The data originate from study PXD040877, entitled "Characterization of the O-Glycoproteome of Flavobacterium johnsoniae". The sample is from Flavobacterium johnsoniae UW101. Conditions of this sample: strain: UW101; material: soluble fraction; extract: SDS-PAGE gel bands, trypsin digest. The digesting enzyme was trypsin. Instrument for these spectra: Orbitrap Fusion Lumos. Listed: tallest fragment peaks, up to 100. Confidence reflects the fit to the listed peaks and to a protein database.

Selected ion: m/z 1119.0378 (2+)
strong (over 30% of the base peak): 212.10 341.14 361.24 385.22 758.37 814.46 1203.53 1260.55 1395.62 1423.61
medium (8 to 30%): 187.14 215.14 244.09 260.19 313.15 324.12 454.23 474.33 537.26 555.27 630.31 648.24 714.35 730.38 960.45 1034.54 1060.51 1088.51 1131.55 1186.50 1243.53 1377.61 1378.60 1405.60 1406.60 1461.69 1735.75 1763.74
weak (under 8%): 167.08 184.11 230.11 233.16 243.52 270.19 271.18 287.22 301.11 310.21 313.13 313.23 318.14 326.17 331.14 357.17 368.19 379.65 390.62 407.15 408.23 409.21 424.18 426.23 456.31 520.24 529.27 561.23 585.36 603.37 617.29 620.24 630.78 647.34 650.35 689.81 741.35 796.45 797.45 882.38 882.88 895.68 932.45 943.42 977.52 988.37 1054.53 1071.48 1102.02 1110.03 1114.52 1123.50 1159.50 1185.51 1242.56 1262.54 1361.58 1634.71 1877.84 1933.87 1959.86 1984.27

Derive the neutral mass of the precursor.
2236.061 Da, found by subtracting 1.00728 from the m/z and multiplying the difference by 2.

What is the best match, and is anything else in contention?
1) RLDGSTQW(+15.99)QDGYPNELTIK	highly likely, 90%

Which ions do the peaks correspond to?
b12 = 1423.61, a12 = 1395.62, PNE internal = 341.14, b10 = 1203.53, b7 = 758.37, b3 = 385.22, PN internal = 212.10, b11 = 1260.55, y7 = 814.46, y3 = 361.24, a7 = 730.38, y2 = 260.19, PNEL internal = 454.23, b8 = 960.45, b10-NH3 = 1186.50, b12-NH3 = 1406.60, y9 = 1034.54, b15 = 1763.74, LT-CO internal = 187.14, b9 = 1088.51, b6 = 630.31, y4 = 474.33, b12-H2O = 1405.60, LT internal = 215.14, PNELT internal = 555.27, y12-H2O = 1461.69, QD internal = 244.09, b11-NH3 = 1243.53, a9 = 1060.51, a15 = 1735.75, p-H2O^2+ = 1110.03, b5 = 529.27, b14 = 1634.71, b3-NH3 = 368.19, y5-H2O = 585.36, b15^2+ iso1 = 882.88, PN-CO internal = 184.11, b11^2+ = 630.78, y5 = 603.37, a8 = 932.45, b2 = 270.19, b17-H2O = 1959.86, y7-H2O = 796.45, b15^2+ = 882.38, NEL internal = 357.17, y8 = 977.52, b8-NH3 = 943.42, y4-H2O = 456.31, QW(+15.99) internal = 331.14, QDG internal = 301.11, TQ internal = 230.11, b7-NH3 = 741.35, GYP internal = 318.14, b9-NH3 = 1071.48

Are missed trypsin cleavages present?
Yes; the enzyme missed 1, after R1.